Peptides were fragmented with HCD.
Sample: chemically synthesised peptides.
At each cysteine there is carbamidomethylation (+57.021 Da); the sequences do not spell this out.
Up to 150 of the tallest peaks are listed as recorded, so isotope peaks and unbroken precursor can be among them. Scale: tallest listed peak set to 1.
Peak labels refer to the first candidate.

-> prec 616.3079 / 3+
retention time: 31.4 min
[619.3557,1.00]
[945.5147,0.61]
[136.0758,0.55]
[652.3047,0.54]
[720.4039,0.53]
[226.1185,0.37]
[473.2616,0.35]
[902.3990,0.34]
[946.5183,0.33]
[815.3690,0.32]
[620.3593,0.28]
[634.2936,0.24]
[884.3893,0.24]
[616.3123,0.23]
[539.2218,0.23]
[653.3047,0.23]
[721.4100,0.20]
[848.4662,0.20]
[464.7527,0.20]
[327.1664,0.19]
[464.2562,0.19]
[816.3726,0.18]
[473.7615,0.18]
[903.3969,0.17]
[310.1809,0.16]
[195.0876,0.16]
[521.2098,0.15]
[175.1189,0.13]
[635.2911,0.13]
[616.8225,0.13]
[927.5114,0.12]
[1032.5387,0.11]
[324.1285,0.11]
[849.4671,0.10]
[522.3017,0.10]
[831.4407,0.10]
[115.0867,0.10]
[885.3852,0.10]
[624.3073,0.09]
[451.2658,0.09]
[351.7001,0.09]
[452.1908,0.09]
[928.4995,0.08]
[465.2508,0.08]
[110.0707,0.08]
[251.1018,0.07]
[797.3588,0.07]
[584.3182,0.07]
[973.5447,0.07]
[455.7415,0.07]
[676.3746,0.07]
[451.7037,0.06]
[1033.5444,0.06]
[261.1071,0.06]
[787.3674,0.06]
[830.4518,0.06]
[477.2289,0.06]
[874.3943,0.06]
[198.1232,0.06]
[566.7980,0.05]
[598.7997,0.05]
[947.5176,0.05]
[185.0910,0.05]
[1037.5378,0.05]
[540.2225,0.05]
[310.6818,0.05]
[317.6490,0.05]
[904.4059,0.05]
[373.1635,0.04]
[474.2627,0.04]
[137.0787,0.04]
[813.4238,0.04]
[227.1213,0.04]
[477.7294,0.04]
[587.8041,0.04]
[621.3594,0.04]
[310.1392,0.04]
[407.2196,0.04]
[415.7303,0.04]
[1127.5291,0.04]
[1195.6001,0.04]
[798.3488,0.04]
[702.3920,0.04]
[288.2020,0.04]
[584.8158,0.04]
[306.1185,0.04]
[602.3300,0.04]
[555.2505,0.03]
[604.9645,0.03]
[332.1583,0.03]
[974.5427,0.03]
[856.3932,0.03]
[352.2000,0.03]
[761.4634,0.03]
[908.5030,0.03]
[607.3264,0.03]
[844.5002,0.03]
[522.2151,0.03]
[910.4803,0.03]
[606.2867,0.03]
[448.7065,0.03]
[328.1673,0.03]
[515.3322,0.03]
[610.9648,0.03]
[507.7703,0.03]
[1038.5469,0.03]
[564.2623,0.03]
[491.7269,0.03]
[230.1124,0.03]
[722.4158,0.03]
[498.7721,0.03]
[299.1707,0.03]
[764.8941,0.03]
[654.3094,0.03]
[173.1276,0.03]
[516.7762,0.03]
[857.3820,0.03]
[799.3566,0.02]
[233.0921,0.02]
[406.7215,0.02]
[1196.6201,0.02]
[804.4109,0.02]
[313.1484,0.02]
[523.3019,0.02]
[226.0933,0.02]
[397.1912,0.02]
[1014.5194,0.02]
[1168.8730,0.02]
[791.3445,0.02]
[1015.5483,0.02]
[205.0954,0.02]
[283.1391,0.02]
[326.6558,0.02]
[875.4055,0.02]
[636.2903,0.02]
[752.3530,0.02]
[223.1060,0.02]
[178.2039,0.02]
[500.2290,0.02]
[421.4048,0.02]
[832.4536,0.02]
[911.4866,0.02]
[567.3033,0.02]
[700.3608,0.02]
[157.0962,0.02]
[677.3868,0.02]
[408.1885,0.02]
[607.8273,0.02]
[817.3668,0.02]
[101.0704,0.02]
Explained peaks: immonium Q = 101.0704; immonium H = 110.0707; immonium Y = 136.0758; immonium Y isotope = 137.0787; int. SP-CO = 157.0962; y1 = 175.1189; int. SP = 185.0910; b2 = 195.0876; int. PQ-CO = 198.1232; int. YS-CO = 223.1060; int. PQ = 226.1185; int. PQ isotope = 227.1213; int. QT = 230.1124; int. YS-H2O = 233.0921; int. YS = 251.1018; b5-H2O++ = 261.1071; y2 = 288.2020; b3-H2O = 306.1185; y5++ = 310.1809; y5++ isotope = 310.6818; int. SPQ = 313.1484; b6-H2O++ = 317.6490; b3 = 324.1285; b6++ = 326.6558; int. PQT = 327.1664; int. PQT isotope = 328.1673; int. PAY = 332.1583; y6-H2O++ = 351.7001; y6-H2O++ isotope = 352.2000; b7++ = 408.1885; y7-H2O++ = 415.7303; y3 = 451.2658; b8++ = 451.7037; b4 = 452.1908; y8-H2O++ = 464.2562; y8-NH3++ = 464.7527; y8-NH3++ isotope = 465.2508; y8++ = 473.2616; y8++ isotope = 473.7615; y8++ 2nd isotope = 474.2627; b9++ = 500.2290; y9-H2O++ = 507.7703; y9++ = 516.7762; b5-H2O = 521.2098; b5-H2O isotope = 522.2151; y4 = 522.3017; y4 isotope = 523.3019; b5 = 539.2218; b5 isotope = 540.2225; b10-H2O++ = 555.2505; b10++ = 564.2623; y5-NH3 = 602.3300; y5 = 619.3557; y5 isotope = 620.3593; y5 2nd isotope = 621.3594; a6 = 624.3073; b6-H2O = 634.2936; b6-H2O isotope = 635.2911; b6-H2O 2nd isotope = 636.2903; b6 = 652.3047; b6 isotope = 653.3047; b6 2nd isotope = 654.3094; y6-H2O = 702.3920; y6 = 720.4039; y6 isotope = 721.4100; y6 2nd isotope = 722.4158; a7 = 787.3674; b7-H2O = 797.3588; b7-NH3 = 798.3488; b7-NH3 isotope = 799.3566; b7 = 815.3690; b7 isotope = 816.3726; y7-H2O = 830.4518; y7-NH3 = 831.4407; y7 = 848.4662; y7 isotope = 849.4671; b8-H2O = 884.3893; b8-H2O isotope = 885.3852; b8 = 902.3990; b8 isotope = 903.3969; b8 2nd isotope = 904.4059; y8-H2O = 927.5114; y8 = 945.5147; y8 isotope = 946.5183; y8 2nd isotope = 947.5176; y9 = 1032.5387; y9 isotope = 1033.5444; y10 = 1195.6001
Ranked matches:
1. HGEQSLYSPQTPAYIR (0.99)
Modifications: none; Share of listed intensity explained: 82%; Cleavages seen: 14 of 15; Observed mass: 1845.902 Da